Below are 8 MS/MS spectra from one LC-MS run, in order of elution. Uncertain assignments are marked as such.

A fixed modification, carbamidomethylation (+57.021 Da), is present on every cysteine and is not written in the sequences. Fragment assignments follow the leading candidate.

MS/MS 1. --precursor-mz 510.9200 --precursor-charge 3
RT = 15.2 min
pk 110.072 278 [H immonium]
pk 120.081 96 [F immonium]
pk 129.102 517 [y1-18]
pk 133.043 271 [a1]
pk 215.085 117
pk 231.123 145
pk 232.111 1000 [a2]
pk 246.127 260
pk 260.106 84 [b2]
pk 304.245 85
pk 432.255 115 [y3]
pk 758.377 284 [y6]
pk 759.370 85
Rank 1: CVFKHTPNDERK
Conf.: very likely
Close rivals: none in contention
Calculated monoisotopic mass: 1529.7409 Da | Bonds covered: 3 of 11 | Neutral mass: 1529.738 Da

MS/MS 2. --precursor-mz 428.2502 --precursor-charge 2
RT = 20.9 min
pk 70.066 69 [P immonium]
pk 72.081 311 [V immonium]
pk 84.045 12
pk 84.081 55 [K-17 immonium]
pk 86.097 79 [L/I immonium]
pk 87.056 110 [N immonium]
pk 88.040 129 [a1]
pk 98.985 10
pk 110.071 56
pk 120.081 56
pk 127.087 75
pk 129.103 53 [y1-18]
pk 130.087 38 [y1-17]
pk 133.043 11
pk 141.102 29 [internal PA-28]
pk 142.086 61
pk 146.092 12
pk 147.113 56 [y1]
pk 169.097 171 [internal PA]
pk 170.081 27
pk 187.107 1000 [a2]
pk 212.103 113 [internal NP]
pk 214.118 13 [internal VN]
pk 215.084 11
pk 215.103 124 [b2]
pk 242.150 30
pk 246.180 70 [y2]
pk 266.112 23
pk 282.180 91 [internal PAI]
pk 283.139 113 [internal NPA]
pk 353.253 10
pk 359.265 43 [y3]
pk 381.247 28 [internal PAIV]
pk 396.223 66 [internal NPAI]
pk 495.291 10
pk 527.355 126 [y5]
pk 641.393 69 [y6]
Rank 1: DVNPAIVK
Conf.: near certain
Close rivals: none in contention
Calculated monoisotopic mass: 854.4862 Da | Bonds covered: 5 of 7 | Neutral mass: 854.486 Da

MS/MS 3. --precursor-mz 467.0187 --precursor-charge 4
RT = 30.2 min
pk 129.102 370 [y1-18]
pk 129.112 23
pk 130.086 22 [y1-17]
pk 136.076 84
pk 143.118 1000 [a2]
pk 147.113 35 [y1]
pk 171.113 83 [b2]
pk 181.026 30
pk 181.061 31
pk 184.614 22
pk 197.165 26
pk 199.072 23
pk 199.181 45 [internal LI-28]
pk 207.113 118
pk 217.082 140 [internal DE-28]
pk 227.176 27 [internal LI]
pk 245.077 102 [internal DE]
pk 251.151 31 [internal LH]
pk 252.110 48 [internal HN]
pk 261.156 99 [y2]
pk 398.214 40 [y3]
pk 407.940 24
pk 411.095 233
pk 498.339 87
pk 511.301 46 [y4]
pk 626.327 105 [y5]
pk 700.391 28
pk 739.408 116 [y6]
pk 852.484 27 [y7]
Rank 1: GLDEQTKKLILDLHNK
Conf.: near certain
Close rivals: none in contention
Calculated monoisotopic mass: 1864.0418 Da | Bonds covered: 8 of 15 | Neutral mass: 1864.046 Da

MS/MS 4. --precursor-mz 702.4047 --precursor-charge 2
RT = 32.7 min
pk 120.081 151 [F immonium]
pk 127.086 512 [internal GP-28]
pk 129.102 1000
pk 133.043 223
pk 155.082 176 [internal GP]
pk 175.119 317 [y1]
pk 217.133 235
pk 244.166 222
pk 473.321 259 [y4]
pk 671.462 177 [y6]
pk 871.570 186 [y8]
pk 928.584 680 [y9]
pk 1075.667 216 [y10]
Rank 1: SSGPFGSLVVGIKR
Conf.: very likely
Close rivals: none in contention
Calculated monoisotopic mass: 1402.7932 Da | Bonds covered: 6 of 13 | Neutral mass: 1402.795 Da

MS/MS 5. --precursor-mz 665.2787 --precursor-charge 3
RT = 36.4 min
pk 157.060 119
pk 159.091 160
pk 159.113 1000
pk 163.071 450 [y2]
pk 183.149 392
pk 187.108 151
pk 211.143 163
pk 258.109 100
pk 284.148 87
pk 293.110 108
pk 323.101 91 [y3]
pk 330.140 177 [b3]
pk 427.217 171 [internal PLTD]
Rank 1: NSQYGQFYEQPLTDCSG
Conf.: toss-up
Close rivals: none in contention
Neutral mass: 1992.814 Da

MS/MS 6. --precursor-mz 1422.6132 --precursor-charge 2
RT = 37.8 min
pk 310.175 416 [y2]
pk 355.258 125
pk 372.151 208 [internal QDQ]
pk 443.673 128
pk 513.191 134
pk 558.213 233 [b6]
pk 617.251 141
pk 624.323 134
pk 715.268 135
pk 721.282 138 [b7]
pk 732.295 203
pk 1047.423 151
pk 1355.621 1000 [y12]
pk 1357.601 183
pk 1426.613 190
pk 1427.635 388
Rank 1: ADDGQAYVFCQYAPGGNYQDQSVYK
Conf.: toss-up
Close rivals: none in contention
Neutral mass: 2843.212 Da

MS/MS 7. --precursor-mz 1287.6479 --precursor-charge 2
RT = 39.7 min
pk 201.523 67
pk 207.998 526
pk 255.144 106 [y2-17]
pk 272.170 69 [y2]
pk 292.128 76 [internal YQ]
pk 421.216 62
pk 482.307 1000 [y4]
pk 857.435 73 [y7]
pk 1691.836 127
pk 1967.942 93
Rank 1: TSKYQYLGENIYIGSYPDPIPR
Conf.: toss-up
Close rivals: none in contention
Neutral mass: 2573.281 Da

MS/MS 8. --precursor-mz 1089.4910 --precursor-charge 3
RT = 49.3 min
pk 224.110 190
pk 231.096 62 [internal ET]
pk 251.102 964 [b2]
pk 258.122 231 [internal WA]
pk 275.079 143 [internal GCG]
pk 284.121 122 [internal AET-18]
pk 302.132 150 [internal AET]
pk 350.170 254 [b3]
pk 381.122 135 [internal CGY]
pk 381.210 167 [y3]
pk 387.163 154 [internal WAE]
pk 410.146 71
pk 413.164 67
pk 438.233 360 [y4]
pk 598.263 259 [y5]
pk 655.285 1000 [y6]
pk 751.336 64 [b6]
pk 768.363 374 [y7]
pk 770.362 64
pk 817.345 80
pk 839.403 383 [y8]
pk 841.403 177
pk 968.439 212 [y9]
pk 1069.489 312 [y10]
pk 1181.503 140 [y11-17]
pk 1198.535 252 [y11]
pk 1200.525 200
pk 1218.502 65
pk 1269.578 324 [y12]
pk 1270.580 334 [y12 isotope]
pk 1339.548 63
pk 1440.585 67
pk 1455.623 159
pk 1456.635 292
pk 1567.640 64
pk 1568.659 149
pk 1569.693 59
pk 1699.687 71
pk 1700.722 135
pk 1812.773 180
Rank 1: SYVSQWETGHYTQMLWAETEALGCGYAK
Conf.: very likely
Close rivals: none in contention
Calculated monoisotopic mass: 3265.4485 Da | Bonds covered: 13 of 27 | Neutral mass: 3265.451 Da

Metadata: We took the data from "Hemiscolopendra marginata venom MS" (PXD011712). organism=Hemiscolopendra marginata. Experimental condition: material: whole venom; treatment: spiked with E. coli protein standards. Digestion protease: trypsin. The instrument in this experiment was Q Exactive.